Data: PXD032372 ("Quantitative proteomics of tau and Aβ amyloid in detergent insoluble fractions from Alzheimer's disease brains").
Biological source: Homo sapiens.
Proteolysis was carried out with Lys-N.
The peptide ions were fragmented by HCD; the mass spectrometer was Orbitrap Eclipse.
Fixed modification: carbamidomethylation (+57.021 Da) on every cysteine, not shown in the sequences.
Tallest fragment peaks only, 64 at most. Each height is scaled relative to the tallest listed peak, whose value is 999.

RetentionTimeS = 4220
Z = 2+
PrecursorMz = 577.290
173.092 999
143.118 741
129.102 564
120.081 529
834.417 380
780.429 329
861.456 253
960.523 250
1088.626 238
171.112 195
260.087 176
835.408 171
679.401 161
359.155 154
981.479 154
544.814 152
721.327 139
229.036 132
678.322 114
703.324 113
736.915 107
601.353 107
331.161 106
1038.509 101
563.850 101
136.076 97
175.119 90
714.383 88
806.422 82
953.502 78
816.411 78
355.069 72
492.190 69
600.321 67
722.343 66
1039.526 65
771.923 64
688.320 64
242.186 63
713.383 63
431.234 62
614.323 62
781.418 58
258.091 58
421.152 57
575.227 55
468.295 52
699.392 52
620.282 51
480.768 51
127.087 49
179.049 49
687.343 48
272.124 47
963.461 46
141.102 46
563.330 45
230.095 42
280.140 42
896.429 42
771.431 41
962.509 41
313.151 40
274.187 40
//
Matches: {"KPCYATLFGP": "high"}
Calculated mass: 1152.5638 Da; Explained intensity: 33%; Bond coverage: 5 of 9; Taxon: Homo sapiens; Observed mass: 1152.565 Da; Order not fixed by the main ion series: K1-A5
Interpreted peaks: 173.09 [y2], 620.28 [b5], 721.33 [b6], 834.42 [b7], 981.48 [b8], 1038.51 [b9], 703.32 [b6-H2O], 816.41 [b7-H2O], 963.46 [b8-H2O], 806.42 [a7], 421.15 [int. PCY], 492.19 [int. PCYA], 120.08 [imm F], 136.08 [imm Y]